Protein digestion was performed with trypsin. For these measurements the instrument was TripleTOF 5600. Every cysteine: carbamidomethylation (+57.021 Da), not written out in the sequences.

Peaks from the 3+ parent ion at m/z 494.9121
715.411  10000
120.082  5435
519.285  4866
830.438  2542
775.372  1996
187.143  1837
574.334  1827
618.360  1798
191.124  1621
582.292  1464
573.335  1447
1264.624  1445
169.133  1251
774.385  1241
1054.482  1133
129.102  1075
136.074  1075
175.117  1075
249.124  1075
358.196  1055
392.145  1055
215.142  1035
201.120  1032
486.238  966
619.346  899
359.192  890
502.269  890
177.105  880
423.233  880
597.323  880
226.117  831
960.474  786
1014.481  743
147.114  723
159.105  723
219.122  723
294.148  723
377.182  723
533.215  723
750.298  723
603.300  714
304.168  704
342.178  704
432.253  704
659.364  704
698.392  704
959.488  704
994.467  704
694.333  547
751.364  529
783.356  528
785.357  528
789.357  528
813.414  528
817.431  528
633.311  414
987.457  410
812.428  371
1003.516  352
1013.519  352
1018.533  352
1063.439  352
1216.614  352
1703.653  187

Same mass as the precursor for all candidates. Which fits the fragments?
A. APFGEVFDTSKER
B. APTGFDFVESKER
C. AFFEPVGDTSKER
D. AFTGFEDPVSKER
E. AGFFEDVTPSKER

D, namely AFTGFEDPVSKER. Matched b and y ions stand at 3 for A, 3 for B, 4 for C, 10 for D and 4 for E.

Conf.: high, 99%
Assignments:
y1	175.117
y3	432.253
y4	519.285
y5	618.360
y6	715.411
y7	830.438
y8	959.488
y10++	582.292
y11	1264.624
b4	377.182
y4-NH3	502.269
y6-NH3	698.392
y7-H2O	812.428
y7-NH3	813.414
b7-H2O	750.298
internal FT	249.124
internal FED	392.145
imm(F)	120.082